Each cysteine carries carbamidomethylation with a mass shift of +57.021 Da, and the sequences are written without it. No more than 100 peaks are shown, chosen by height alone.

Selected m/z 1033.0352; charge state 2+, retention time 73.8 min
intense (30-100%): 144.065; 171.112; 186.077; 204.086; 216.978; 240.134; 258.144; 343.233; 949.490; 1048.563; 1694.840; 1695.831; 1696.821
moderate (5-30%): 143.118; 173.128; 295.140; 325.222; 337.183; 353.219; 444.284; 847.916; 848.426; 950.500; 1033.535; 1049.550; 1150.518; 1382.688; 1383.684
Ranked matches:
* AVSIPSQGNYVFQETTPVK (strong)
PTMs: none; Molecular formula: C93H145N23O30; Theoretical neutral mass: 2064.0528 Da; Mass error: +1.5 ppm; Matched intensity: 74%; Bonds covered: 8 of 18; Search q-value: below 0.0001; Neutral mass: 2064.056 Da; Residues whose order the peaks leave open: A1-V2, P5-Q7, G8-Y10, F12-T15, P17-K19
Fragment matches: b3-18 (240.134), y15 (1694.840), y15+i (1695.831), b3 (258.144), b2 (171.112), y8 (949.490), y3 (343.233), y15+2i (1696.821), y9 (1048.563), a2 (143.118), y12 (1382.688), y8+i (950.500), y12+i (1383.684), b4-18 (353.219), y15^2 (847.916), y3-18 (325.222), y4 (444.284)

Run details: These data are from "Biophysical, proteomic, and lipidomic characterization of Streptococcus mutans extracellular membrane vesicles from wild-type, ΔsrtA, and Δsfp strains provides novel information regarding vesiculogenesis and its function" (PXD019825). Sample species: Streptococcus mutans serotype C. Sample conditions: material: cytoplasmic membrane; medium: Terleckyj defined medium; genotype: srtA deletion. Cleavage enzyme: trypsin. Mass spectrometer used: Q Exactive HF.